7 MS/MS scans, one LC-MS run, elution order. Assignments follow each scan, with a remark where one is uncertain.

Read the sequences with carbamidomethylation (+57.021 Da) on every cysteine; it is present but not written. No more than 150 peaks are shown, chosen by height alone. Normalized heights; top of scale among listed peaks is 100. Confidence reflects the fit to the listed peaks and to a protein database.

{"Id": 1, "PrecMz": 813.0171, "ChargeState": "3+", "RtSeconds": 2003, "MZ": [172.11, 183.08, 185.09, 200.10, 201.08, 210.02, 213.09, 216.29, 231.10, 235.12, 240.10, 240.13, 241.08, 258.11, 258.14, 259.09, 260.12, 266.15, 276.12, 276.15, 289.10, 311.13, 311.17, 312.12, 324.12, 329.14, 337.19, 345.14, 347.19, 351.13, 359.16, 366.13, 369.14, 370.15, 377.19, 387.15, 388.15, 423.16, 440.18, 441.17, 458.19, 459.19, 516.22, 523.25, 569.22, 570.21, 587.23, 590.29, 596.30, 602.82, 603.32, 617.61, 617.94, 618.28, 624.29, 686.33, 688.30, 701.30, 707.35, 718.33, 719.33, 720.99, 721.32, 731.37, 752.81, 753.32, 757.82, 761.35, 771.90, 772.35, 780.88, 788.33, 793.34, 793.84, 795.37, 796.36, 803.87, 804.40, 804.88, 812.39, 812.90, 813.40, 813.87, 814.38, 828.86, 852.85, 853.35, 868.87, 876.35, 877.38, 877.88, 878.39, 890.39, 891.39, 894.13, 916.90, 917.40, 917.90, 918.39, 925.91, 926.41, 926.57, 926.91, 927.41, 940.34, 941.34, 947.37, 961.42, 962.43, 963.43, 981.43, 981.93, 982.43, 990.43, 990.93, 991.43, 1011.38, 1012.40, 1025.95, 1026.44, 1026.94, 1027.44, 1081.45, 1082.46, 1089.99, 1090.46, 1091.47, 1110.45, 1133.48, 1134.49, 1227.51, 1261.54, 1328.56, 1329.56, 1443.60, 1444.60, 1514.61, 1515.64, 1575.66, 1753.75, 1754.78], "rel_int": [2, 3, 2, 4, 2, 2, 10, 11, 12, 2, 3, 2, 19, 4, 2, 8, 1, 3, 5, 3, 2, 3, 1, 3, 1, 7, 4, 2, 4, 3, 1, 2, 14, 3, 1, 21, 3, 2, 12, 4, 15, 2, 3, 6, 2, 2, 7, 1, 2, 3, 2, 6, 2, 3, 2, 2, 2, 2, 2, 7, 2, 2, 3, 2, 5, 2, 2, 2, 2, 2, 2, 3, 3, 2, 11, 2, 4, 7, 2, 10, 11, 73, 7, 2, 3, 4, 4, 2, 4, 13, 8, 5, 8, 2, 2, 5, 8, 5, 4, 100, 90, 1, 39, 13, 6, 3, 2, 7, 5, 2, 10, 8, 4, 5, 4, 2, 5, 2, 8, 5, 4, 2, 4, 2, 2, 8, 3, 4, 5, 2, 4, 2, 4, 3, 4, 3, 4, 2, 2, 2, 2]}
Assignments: y2 at 276.15 | y3 at 347.19 | y6 at 718.33 | y8 at 890.39 | y9 at 961.42 | y10 at 1090.46 | y11 at 1227.51 | y12 at 1328.56 | y13 at 1443.60 | y14 at 1514.61 | y14^2+ at 757.82 | y15^2+ at 793.34 | y16^2+ at 828.86 | y17 at 1753.75 | y17^2+ at 877.38 | y18^2+ at 925.91 | y19^2+ at 990.43 | y20^2+ at 1025.95 | y21^2+ at 1089.99 | b2 at 259.09 | b3 at 387.15 | b4 at 458.19 | b5 at 587.23 | b21^2+ at 1081.45 | y2-H2O at 258.14 | y6-NH3 at 701.30 | y17-NH3^2+ at 868.87 | y18-H2O^2+ at 916.90 | y18-NH3^2+ at 917.40 | y19-H2O^2+ at 981.43 | b2-H2O at 241.08 | b3-H2O at 369.14 | b4-H2O at 440.18 | b4-NH3 at 441.17 | b5-H2O at 569.22 | b5-NH3 at 570.21 | a2 at 231.10 | a3 at 359.16 | internal-QA-CO at 172.11 | internal-AE-H2O at 183.08 | internal-QA at 200.10 | internal-AE at 201.08 | internal-EQ-H2O at 240.10 | internal-PAA at 240.13 | internal-EQ at 258.11 | internal-PPA at 266.15 | internal-EQA-H2O at 311.13 | internal-PAAA at 311.17 | internal-EQA at 329.14 | internal-PPAA at 337.19 | internal-PPAAAD at 523.25 | b3-H2O M+1 at 370.15 | b3 M+1 at 388.15 | b4 M+1 at 459.19 | y6 M+1 at 719.33 | y15^2+ M+1 at 793.84 | y17^2+ M+1 at 877.88 | y17^2+ M+2 at 878.39 | y8 M+1 at 891.39 | y18-NH3^2+ M+1 at 917.90 | y18-NH3^2+ M+2 at 918.39 | y18^2+ M+1 at 926.41 | y18^2+ M+2 at 926.91 | y18^2+ M+3 at 927.41 | y9 M+1 at 962.43 | y9 M+2 at 963.43 | y19-H2O^2+ M+1 at 981.93 | y19-H2O^2+ M+2 at 982.43 | y19^2+ M+1 at 990.93 | y19^2+ M+2 at 991.43 | y20^2+ M+1 at 1026.44 | y20^2+ M+2 at 1026.94 | y20^2+ M+3 at 1027.44 | y10 M+1 at 1091.47 | y12 M+1 at 1329.56 | y13 M+1 at 1444.60
Sequence: [Acetyl]-SEQAEPPAAADTHEAGDQNEAEK [75%]

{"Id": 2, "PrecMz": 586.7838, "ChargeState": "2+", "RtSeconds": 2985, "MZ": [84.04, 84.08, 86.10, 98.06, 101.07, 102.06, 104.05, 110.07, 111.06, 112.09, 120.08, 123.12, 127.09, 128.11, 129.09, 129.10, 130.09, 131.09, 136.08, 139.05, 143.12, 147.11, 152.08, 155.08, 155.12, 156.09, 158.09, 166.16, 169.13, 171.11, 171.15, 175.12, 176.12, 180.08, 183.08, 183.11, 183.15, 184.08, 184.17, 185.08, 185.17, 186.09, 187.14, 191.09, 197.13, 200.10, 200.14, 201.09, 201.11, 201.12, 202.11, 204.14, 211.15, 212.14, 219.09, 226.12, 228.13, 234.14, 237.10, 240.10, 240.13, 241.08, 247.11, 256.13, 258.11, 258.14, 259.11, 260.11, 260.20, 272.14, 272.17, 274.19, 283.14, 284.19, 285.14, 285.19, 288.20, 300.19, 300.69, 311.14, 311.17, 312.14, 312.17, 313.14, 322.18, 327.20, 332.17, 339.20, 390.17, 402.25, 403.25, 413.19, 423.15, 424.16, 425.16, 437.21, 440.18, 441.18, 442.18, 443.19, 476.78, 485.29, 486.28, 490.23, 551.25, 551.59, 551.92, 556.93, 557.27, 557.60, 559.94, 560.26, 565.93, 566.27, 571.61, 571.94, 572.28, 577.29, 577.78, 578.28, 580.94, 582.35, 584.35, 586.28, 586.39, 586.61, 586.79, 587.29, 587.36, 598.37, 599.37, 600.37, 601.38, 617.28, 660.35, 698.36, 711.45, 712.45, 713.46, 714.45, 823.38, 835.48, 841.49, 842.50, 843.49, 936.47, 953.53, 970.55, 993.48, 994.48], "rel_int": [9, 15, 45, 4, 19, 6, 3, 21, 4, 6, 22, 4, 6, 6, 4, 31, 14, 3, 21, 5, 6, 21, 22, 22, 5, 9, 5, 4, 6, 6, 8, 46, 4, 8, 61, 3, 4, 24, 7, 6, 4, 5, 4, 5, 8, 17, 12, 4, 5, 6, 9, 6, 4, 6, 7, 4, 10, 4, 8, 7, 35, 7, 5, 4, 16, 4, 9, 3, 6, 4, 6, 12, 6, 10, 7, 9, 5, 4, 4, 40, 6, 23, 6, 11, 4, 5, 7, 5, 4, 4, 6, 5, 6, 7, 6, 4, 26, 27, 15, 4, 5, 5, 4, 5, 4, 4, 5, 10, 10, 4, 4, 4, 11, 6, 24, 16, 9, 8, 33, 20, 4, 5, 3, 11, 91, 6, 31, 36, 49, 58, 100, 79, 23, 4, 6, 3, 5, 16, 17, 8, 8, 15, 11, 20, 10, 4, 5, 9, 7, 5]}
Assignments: y1 at 175.12 | y3 at 402.25 | y6 at 823.38 | y7 at 936.47 | y8 at 993.48 | b1 at 180.08 | b2 at 237.10 | y1-NH3 at 158.09 | y2-NH3 at 272.14 | b2-H2O at 219.09 | b3-H2O at 332.17 | a1 at 152.08 | a3 at 322.18 | precursor-H2O^2+ at 577.78 | precursor^2+ at 586.79 | imm(L/I) at 86.10 | imm(H) at 110.07 | imm(R-NH3) at 112.09 | imm(F) at 120.08 | y1 M+1 at 176.12 | precursor-H2O^2+ M+1 at 578.28 | precursor^2+ M+1 at 587.29 | y8 M+1 at 994.48
Sequence: [Acetyl]-HGINCFINR [25%]

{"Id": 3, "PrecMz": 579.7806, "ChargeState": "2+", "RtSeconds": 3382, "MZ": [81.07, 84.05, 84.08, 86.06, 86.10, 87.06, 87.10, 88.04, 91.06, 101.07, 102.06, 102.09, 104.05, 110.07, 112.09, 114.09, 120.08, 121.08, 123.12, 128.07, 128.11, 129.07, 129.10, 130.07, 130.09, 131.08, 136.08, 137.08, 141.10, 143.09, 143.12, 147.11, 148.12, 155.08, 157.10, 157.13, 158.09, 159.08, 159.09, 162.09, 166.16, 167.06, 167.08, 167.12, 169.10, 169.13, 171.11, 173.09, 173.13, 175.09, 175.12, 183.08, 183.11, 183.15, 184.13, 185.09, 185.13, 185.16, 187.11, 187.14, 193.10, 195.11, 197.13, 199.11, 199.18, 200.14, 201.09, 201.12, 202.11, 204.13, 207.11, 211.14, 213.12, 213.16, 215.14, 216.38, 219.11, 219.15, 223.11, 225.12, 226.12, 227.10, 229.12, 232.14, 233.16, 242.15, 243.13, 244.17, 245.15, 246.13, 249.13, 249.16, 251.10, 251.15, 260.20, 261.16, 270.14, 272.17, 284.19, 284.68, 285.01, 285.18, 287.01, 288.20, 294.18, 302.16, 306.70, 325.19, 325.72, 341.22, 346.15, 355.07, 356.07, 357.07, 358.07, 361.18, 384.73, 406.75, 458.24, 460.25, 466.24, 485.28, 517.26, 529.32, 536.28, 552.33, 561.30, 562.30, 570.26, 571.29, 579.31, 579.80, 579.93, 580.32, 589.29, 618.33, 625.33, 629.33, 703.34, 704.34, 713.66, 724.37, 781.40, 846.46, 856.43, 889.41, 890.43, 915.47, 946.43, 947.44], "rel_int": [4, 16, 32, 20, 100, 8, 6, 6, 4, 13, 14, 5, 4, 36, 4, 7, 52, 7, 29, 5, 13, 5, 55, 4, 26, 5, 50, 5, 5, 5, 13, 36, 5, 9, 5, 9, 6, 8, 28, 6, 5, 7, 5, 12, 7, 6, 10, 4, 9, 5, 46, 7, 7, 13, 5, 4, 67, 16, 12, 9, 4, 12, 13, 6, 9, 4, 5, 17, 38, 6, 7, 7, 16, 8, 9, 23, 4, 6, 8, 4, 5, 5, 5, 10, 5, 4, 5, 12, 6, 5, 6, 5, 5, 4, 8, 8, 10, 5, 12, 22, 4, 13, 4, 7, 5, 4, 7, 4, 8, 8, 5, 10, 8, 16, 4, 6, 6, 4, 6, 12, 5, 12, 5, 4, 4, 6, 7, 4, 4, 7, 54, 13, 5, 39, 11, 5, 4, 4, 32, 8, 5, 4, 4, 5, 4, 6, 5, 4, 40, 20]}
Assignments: y1 at 175.12 | y2 at 232.14 | y3 at 361.18 | y4 at 460.25 | y5 at 589.29 | y6 at 703.34 | y7 at 889.41 | y8 at 946.43 | b2 at 213.12 | b3 at 270.14 | y1-NH3 at 158.09 | y5-H2O at 571.29 | b2-H2O at 195.11 | a1 at 86.06 | a2 at 185.13 | a3 at 242.15 | imm(E-H2O) at 84.05 | imm(N) at 87.06 | imm(E) at 102.06 | imm(R-NH3) at 112.09 | imm(W) at 159.09 | y6 M+1 at 704.34 | y8 M+1 at 947.44
Sequence: [Acetyl]-AVGWNEVEGR [80%]

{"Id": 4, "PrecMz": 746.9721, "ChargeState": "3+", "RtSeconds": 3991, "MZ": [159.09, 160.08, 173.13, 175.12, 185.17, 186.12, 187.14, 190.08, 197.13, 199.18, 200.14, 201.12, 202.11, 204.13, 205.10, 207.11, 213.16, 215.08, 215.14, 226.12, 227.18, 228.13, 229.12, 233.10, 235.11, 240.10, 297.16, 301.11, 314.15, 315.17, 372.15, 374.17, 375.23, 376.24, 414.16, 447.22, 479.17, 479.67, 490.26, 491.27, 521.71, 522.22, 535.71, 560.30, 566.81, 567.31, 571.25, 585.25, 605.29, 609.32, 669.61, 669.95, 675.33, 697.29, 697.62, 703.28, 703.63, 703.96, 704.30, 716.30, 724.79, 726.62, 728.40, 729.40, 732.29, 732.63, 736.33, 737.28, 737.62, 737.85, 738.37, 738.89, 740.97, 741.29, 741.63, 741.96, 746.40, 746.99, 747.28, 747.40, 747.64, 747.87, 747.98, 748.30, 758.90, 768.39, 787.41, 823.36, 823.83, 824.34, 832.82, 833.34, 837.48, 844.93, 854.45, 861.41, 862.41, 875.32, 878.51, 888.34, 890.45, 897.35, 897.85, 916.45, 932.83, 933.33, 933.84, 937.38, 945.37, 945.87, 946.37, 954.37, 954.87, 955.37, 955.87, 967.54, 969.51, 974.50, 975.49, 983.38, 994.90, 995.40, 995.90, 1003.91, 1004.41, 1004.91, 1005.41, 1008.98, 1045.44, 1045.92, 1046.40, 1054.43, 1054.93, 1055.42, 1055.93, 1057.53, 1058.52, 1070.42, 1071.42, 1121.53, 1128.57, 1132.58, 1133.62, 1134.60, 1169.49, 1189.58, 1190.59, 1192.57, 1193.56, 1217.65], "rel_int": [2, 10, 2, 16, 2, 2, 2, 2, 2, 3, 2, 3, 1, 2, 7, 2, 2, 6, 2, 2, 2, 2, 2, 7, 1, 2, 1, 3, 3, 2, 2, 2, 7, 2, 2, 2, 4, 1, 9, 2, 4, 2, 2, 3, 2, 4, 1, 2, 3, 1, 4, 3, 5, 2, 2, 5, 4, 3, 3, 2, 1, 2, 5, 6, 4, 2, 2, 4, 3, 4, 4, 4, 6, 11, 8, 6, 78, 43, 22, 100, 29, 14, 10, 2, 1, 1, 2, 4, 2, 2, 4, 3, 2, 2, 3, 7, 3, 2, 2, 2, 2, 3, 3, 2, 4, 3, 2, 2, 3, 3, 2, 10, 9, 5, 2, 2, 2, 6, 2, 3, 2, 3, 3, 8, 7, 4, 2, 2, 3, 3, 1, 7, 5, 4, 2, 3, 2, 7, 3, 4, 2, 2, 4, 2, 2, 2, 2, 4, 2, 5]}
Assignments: y1 at 175.12 | y3 at 375.23 | y4 at 490.26 | y5 at 605.29 | y6 at 736.33 | y7 at 823.36 | y8 at 983.38 | y9^2+ at 535.71 | y10^2+ at 585.25 | y14^2+ at 832.82 | y15^2+ at 897.35 | y16^2+ at 954.37 | y17^2+ at 1003.91 | y17^3+ at 669.61 | y18^2+ at 1054.43 | b2 at 233.10 | b9 at 1070.42 | b10 at 1169.49 | y14-H2O^2+ at 823.83 | y15-H2O^2+ at 888.34 | y16-H2O^2+ at 945.37 | y17-H2O^2+ at 994.90 | y18-H2O^2+ at 1045.44 | y18-NH3^2+ at 1045.92 | b2-H2O at 215.08 | b3-H2O at 314.15 | a2 at 205.10 | precursor-H2O^3+ at 740.97 | precursor-NH3^3+ at 741.29 | internal-TV-CO at 173.13 | internal-LV-CO at 185.17 | internal-TV at 201.12 | internal-LV at 213.16 | internal-TVN-H2O at 297.16 | internal-TVN at 315.17 | y3 M+1 at 376.24 | y4 M+1 at 491.27 | y17^3+ M+1 at 669.95 | precursor-NH3^3+ M+1 at 741.63 | precursor-NH3^3+ M+2 at 741.96 | y15^2+ M+1 at 897.85 | y16-H2O^2+ M+1 at 945.87 | y16-H2O^2+ M+2 at 946.37 | y16^2+ M+1 at 954.87 | y16^2+ M+2 at 955.37 | y16^2+ M+3 at 955.87 | y17-H2O^2+ M+1 at 995.40 | y17-H2O^2+ M+2 at 995.90 | y17^2+ M+1 at 1004.41 | y17^2+ M+2 at 1004.91 | y17^2+ M+3 at 1005.41 | y18^2+ M+1 at 1054.93 | b9 M+1 at 1071.42
Sequence: MTVNESEQLVSCSMDDTVR and a calcium ion in place of two protons (+37.947 Da), position not fixed by the fragments [90%]

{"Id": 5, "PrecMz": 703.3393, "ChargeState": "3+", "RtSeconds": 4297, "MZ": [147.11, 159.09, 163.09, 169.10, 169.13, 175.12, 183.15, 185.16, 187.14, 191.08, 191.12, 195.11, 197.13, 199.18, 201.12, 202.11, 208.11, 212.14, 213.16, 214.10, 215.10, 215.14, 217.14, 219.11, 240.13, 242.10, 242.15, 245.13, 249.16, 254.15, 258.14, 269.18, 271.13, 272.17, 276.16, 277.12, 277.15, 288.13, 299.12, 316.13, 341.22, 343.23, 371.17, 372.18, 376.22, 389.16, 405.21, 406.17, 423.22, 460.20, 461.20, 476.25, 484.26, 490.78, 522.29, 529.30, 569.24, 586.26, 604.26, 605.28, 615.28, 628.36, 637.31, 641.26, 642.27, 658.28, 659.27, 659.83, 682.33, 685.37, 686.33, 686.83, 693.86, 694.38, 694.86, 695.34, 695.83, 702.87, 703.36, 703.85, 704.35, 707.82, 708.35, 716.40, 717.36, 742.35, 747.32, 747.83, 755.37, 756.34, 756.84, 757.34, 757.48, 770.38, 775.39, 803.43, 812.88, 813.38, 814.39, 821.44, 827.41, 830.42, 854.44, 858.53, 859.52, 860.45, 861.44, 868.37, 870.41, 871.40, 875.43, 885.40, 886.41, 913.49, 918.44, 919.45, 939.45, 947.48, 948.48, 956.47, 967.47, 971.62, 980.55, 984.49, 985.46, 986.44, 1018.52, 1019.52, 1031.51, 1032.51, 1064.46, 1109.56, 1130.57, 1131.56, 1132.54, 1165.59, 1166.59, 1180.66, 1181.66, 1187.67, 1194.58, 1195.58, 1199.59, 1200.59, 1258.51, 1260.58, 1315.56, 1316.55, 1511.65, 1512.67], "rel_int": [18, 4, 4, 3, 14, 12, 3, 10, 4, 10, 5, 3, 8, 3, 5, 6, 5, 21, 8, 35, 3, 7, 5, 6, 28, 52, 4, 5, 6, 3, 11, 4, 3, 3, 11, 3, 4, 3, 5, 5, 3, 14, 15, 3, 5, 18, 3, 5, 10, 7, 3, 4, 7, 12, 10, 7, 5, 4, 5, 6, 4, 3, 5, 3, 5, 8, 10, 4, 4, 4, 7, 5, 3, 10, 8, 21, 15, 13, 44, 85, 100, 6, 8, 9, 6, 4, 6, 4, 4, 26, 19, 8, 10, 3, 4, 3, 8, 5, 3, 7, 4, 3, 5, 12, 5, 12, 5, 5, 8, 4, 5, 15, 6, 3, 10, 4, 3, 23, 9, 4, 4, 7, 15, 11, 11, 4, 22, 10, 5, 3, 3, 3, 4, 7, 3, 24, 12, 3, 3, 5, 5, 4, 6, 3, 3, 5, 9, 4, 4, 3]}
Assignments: y1 at 147.11 | y2 at 276.16 | y5 at 605.28 | y6 at 742.35 | y8 at 870.41 | y11^2+ at 586.26 | y12 at 1258.51 | y13 at 1315.56 | y13^2+ at 658.28 | y14^2+ at 707.82 | y15^2+ at 756.34 | y16^2+ at 812.88 | b2 at 240.13 | b3 at 371.17 | b4 at 484.26 | y2-H2O at 258.14 | y15-H2O^2+ at 747.32 | a2 at 212.14 | internal-PVG at 254.15 | b3 M+1 at 372.18 | y15-H2O^2+ M+1 at 747.83 | y15^2+ M+1 at 756.84 | y15^2+ M+2 at 757.34 | y16^2+ M+1 at 813.38 | y13 M+1 at 1316.55
Sequence: [Delta:H(2)C(2)]-NVMLLPVGSADDGAHSQNEK [85%]
PTMs: an acetaldehyde adduct on the N-terminus
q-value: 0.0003

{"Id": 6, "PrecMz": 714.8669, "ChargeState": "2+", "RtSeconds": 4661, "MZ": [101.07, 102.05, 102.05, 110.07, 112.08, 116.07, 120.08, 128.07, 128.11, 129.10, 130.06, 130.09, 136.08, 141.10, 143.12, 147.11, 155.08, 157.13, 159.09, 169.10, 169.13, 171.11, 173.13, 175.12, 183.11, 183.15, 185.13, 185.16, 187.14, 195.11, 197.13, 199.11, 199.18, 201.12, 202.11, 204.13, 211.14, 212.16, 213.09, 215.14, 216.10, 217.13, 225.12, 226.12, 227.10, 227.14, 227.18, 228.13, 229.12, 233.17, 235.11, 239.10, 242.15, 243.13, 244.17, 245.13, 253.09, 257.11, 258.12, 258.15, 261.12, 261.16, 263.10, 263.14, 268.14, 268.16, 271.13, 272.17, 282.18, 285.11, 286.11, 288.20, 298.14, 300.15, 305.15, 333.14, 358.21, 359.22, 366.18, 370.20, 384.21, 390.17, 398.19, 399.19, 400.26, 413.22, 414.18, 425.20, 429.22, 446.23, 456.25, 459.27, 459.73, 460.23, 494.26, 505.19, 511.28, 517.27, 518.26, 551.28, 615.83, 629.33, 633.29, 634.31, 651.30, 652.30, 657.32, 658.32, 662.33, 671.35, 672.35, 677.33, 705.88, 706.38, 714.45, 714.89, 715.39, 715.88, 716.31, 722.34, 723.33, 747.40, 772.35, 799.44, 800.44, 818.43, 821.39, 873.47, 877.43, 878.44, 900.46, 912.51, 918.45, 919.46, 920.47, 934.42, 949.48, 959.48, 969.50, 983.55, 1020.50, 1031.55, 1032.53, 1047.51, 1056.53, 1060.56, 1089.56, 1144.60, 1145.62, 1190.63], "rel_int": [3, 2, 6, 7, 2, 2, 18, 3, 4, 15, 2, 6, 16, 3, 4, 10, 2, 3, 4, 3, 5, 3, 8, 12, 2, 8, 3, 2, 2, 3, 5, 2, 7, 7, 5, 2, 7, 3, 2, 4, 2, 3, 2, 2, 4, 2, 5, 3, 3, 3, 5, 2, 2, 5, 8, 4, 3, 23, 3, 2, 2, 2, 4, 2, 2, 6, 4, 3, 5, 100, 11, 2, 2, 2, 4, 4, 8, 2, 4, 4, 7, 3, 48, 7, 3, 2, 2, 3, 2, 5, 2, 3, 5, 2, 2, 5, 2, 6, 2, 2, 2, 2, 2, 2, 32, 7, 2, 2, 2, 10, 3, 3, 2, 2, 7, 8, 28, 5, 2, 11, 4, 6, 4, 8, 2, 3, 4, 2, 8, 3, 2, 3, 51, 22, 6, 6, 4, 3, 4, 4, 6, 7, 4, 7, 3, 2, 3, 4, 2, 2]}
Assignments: y1 at 147.11 | y3 at 425.20 | y5 at 651.30 | y6 at 722.34 | y7 at 821.39 | y8 at 918.45 | y8^2+ at 459.73 | b2 at 285.11 | b3 at 398.19 | b4 at 511.28 | y1-H2O at 129.10 | y1-NH3 at 130.09 | y5-H2O at 633.29 | a1 at 128.07 | a2 at 257.11 | a3 at 370.20 | internal-AP-CO at 141.10 | internal-VA-CO at 143.12 | internal-AP at 169.10 | internal-PV-CO at 169.13 | internal-VA at 171.11 | internal-IP-CO at 183.15 | internal-PV at 197.13 | internal-PE-CO at 199.11 | internal-II-CO at 199.18 | internal-IP at 211.14 | internal-EI-CO at 215.14 | internal-EI-H2O at 225.12 | internal-PE at 227.10 | internal-II at 227.18 | internal-EI at 243.13 | internal-PVA at 268.16 | internal-APE at 298.14 | internal-PEY at 390.17 | internal-PEYD at 505.19 | internal-PVAPEY at 657.32 | imm(E) at 102.05 | imm(Y) at 136.08 | a2 M+1 at 258.12 | b2 M+1 at 286.11 | b3 M+1 at 399.19 | y5 M+1 at 652.30 | y8 M+1 at 919.46 | y8 M+2 at 920.47
Sequence: [Delta:H(2)C(2)]-EEIIPVAPEYDK [90%]
PTMs: an acetaldehyde adduct on the N-terminus
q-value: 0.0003

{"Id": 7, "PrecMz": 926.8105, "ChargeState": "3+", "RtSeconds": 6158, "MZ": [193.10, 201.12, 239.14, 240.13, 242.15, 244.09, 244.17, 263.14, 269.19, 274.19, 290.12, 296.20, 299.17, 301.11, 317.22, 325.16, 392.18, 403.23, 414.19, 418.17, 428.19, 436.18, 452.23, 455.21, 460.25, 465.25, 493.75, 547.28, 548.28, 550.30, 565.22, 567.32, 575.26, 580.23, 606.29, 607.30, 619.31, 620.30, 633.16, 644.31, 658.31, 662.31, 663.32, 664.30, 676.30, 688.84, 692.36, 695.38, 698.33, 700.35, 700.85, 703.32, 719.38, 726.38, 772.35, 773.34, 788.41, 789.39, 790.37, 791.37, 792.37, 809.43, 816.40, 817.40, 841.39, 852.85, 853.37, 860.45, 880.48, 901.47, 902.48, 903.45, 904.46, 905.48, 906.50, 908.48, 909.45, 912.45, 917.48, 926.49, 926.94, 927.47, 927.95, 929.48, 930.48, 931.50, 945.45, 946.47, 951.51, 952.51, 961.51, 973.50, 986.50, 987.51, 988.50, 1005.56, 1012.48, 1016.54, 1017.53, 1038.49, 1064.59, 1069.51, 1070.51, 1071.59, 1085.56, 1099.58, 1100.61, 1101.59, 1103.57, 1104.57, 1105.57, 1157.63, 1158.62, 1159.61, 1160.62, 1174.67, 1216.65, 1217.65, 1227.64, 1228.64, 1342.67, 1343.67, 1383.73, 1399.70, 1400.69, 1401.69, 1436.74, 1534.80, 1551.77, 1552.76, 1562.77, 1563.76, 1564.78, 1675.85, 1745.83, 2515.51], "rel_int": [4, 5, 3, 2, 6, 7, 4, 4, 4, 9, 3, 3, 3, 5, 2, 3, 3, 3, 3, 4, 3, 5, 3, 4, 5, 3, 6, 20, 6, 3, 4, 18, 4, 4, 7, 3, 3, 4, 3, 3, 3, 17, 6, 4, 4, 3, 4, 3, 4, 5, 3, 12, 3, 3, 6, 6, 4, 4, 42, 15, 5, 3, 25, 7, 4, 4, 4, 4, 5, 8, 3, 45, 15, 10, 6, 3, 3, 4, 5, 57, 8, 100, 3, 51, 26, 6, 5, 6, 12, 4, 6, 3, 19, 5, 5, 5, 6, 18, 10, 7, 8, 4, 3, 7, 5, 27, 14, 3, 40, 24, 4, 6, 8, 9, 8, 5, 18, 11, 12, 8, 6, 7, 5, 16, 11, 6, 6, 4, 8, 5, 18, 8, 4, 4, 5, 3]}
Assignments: y2 at 274.19 | y3 at 403.23 | y4 at 460.25 | y5 at 547.28 | y6 at 662.31 | y7 at 790.37 | y8 at 903.45 | y8^2+ at 452.23 | y9 at 1016.54 | y10 at 1103.57 | y11 at 1216.65 | y13 at 1436.74 | y14 at 1551.77 | b3 at 428.19 | b4 at 575.26 | b5 at 703.32 | b6 at 816.40 | b7 at 929.48 | b7^2+ at 465.25 | b8 at 986.50 | b8^2+ at 493.75 | b9 at 1099.58 | b9^2+ at 550.30 | b10 at 1227.64 | b11 at 1342.67 | b12 at 1399.70 | b12^2+ at 700.35 | b13 at 1562.77 | b14 at 1675.85 | y6-H2O at 644.31 | y7-H2O at 772.35 | y7-NH3 at 773.34 | y10-H2O at 1085.56 | y18-NH3^2+ at 973.50 | b7-NH3 at 912.45 | b15-NH3 at 1745.83 | a9 at 1071.59 | internal-LS at 201.12 | internal-QL at 242.15 | internal-QD at 244.09 | internal-GIQ at 299.17 | internal-QDG at 301.11 | y6 M+1 at 663.32 | b6 M+1 at 817.40 | y8 M+1 at 904.46 | b7 M+1 at 930.48 | y9 M+1 at 1017.53 | y10 M+1 at 1104.57 | y11 M+1 at 1217.65 | b10 M+1 at 1228.64 | b11 M+1 at 1343.67 | y14 M+1 at 1552.76 | b13 M+1 at 1563.76 | b13 M+2 at 1564.78
Sequence: [Acetyl]-RNDFQLIGIQDGYLSLLQDSGEVR [35%]

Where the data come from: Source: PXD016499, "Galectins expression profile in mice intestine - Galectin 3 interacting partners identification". Sampled organism(s): Mus musculus. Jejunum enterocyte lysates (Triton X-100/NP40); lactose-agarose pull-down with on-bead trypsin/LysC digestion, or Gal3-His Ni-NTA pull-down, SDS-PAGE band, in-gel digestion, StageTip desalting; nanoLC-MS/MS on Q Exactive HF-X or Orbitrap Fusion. Recorded for this sample: strain: C57BL/6; material: jejunum enterocytes. Proteolysis was carried out with trypsin. Precursor fragmentation: HCD.